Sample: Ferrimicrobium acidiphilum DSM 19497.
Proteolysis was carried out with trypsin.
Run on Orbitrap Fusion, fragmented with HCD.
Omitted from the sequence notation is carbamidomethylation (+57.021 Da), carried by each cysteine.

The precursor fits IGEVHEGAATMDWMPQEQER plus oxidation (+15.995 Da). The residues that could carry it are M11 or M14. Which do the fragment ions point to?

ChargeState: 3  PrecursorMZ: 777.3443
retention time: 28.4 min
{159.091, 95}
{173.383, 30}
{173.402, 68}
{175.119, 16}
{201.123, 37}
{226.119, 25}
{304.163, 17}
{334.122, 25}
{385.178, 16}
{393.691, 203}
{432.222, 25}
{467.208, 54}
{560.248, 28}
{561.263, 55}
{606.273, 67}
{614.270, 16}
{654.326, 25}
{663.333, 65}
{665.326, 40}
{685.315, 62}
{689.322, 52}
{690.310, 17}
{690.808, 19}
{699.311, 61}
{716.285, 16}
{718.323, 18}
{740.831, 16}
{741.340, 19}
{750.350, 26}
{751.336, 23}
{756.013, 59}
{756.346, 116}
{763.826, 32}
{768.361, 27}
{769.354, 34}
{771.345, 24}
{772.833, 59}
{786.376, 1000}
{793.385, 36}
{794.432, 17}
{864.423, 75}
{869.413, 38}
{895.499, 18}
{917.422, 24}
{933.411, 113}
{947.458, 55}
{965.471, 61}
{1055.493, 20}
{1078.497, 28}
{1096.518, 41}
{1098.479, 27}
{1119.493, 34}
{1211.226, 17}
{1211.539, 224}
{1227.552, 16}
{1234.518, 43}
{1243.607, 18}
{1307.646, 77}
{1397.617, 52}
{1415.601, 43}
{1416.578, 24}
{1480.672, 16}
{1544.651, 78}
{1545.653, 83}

The residue carrying it is M14: IGEVHEGAATMDWM(ox)PQEQER. Take b12 2+ at 606.273, y7 at 933.411 and b12 at 1211.539: this evidence fits M14 and not M11.

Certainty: firm, 99%
Interpreted peaks: 175.119 (y1 +R) | 304.163 (y2 +E) | 432.222 (y3 +Q) | 561.263 (y4 +E) | 689.322 (y5 +Q) | 786.376 (y6 +P) | 393.691 (y6 2+) | 933.411 (y7 +M(ox)) | 467.208 (y7 2+) | 1119.493 (y8 +W) | 560.248 (y8 2+) | 1234.518 (y9 +D) | 665.326 (b6) | 793.385 (b8 +GA) | 864.423 (b9 +A) | 965.471 (b10 +T) | 1096.518 (b11 +M) | 1211.539 (b12 +D) | 606.273 (b12 2+) | 1397.617 (b13 +W) | 699.311 (b13 2+) | 1544.651 (b14 +M(ox)) | 772.833 (b14 2+) | 768.361 (y6-H2O) | 769.354 (y6-NH3) | 385.178 (y6-NH3 2+) | 869.413 (y7-CH4SO) | 1055.493 (y8-CH4SO) | 947.458 (b10-H2O) | 1078.497 (b11-H2O) | 690.310 (b13-H2O 2+) | 763.826 (b14-H2O 2+) | 756.013 (precursor-CH4SO 3+) | 771.345 (precursor-H2O 3+) | 226.119 (PQ internal) | 334.122 (WM(ox) internal) | 159.091 (W immonium) | 690.808 (b13-H2O 2+ 13C) | 756.346 (precursor-CH4SO 3+ 13C) | 1545.653 (b14 13C)